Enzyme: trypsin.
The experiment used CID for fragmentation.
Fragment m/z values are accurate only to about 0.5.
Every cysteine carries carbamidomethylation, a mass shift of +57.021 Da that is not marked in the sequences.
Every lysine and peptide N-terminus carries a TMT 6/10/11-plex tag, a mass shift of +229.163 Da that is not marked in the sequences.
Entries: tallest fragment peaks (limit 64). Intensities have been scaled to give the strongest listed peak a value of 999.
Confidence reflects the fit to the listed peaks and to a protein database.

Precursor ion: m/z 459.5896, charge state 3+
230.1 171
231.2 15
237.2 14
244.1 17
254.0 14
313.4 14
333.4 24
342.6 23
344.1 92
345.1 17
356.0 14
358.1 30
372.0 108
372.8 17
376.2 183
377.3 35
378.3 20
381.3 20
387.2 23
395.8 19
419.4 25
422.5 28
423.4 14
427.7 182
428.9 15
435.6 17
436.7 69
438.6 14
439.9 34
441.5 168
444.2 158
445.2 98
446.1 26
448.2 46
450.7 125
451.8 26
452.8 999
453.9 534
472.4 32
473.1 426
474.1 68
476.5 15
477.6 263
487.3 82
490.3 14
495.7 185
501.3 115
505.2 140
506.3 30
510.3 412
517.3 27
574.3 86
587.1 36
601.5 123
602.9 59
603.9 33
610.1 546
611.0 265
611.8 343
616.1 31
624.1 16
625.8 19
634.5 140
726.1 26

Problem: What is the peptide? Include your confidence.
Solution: NENREEK
How sure: almost certain

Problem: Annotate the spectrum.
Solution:
452.8 y(5) 2+
473.1 b(2)
376.2 y(1)
427.7 b(5)-H2O 2+
505.2 y(2)
501.3 b(6) 2+
372.0 b(4) 2+
344.1 b(1)
487.3 y(2)-H2O
436.7 b(5) 2+
474.1 b(2) 13C
377.3 y(1) 13C
506.3 y(2) 13C
517.3 y(6) 2+

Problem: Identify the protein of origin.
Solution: Connector enhancer of kinase suppressor of ras 2 (Cnksr2, Q80YA9, Mus musculus), residues 896 to 902.